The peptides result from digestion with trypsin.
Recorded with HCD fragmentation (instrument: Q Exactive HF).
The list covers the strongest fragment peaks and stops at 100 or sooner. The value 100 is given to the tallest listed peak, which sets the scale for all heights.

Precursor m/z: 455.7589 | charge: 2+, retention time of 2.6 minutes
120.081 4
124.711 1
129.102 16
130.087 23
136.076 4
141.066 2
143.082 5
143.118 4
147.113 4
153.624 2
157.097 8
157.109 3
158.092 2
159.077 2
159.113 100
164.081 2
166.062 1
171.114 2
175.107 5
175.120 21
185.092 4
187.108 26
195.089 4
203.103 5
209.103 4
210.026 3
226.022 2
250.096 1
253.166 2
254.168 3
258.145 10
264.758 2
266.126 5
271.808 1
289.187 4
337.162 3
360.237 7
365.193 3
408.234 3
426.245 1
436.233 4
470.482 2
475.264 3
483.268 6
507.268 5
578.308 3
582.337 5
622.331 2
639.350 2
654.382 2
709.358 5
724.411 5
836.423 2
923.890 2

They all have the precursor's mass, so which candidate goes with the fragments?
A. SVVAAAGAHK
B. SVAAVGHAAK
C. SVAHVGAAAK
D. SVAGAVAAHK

B - SVAAVGHAAK. b and y ions matched: 4 for A, 9 for B, 6 for C and 5 for D.

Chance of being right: 0.99
Fragment assignments: 129.10 (y1-H2O), 130.09 (y1-NH3), 143.08 (internal AA), 143.12 (internal VA-CO), 147.11 (y1), 157.10 (internal VG), 159.11 (a2), 171.11 (internal VA), 187.11 (b2), 195.09 (internal GH), 209.10 (internal HA), 258.15 (b3), 266.13 (internal GHA), 289.19 (y3), 337.16 (internal GHAA), 365.19 (internal AVGH), 408.23 (y4-H2O), 426.25 (y4), 483.27 (y5), 582.34 (y6), 622.33 (b7), 724.41 (y8)